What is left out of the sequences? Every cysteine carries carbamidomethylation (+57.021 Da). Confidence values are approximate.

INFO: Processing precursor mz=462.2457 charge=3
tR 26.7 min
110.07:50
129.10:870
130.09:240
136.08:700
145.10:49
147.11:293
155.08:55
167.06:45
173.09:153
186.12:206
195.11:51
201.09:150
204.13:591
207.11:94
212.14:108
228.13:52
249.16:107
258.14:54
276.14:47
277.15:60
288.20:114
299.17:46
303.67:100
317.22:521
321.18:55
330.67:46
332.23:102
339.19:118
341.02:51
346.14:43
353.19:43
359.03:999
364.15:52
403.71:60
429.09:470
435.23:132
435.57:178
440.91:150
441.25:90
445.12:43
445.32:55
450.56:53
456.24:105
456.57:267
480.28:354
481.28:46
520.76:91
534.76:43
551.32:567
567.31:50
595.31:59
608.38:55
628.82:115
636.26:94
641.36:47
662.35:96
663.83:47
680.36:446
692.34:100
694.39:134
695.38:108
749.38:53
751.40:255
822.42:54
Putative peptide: KM[+15.9949]KETAEAYLGK [99%]
Monoisotopic mass: 1383.7068 Da; Precursor error: +6.1 ppm; Explained intensity: 62%; Bond coverage: 9 of 11
Matched peaks:
ion	m/z
y1-H2O	129.10
imm Y	136.08
y2	204.13
y5	551.32
y3	317.22
y6	680.36
y4	480.28
y1	147.11
p-NH3 3+	456.57
y7	751.40
y1-NH3	130.09
y2-H2O	186.12
int. TA	173.09
int. AE	201.09
y11 2+	628.82
b2-CH4SO	212.14
int. YL-CO	249.16
p-H2O 3+	456.24
y6-H2O	662.35
int. YL	277.15
int. TA-H2O	155.08
int. KE	258.14
int. EAY	364.15
int. TA-CO	145.10
b2	276.14
b6-CH4SO	641.36
b9 2+	534.76
int. EAY-H2O	346.14
b6 2+	353.19

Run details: The sample was obtained from Homo sapiens. Tandem mass spectra were obtained by HCD.